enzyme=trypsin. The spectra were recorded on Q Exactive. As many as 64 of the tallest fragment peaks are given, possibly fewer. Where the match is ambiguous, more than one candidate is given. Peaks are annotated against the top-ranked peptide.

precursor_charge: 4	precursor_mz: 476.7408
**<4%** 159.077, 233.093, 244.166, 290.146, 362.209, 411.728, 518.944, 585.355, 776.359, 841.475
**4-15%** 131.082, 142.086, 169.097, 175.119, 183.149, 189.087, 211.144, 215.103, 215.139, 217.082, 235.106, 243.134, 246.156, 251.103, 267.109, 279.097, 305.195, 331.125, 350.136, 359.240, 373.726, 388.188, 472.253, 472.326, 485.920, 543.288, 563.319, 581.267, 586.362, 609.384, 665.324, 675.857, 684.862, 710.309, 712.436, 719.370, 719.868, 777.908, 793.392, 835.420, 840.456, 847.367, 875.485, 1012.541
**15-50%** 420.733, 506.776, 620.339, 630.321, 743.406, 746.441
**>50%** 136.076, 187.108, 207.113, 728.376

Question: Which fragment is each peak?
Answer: 175.119 = y1+ +R, 246.156 = y2+ +A, 359.240 = y3+ +L, 472.326 = y4+ +I, 609.384 = y5+ +H, 305.195 = y5++, 746.441 = y6+ +H, 373.726 = y6++, 875.485 = y7+ +E, 1012.541 = y8+ +H, 506.776 = y8++, 563.319 = y9++ +L, 620.339 = y10++ +N, 684.862 = y11++ +E, 728.376 = y12++ +S, 485.920 = y12+++, 777.908 = y13++ +V, 518.944 = y13+++, 835.420 = y14++ +D, 235.106 = b2+ +AY, 350.136 = b3+ +D, 675.857 = y11-H2O++, 719.370 = y12-H2O++, 719.868 = y12-NH3++, 207.113 = a2+, 169.097 = int(VS-H2O), 187.108 = int(VS), 189.087 = int(SE-CO), 215.103 = int(DV), 217.082 = int(SE), 251.103 = int(YD-CO), 267.109 = int(HE), 279.097 = int(YD), 331.125 = int(SEN), 136.076 = imm(Y)

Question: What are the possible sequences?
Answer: {"AYDVSENLHEHHILAR": 0.99}

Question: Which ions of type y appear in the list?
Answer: y1, y2, y3, y4, y5, y6, y7, y8, y9, y10, y11, y12, y13 and y14.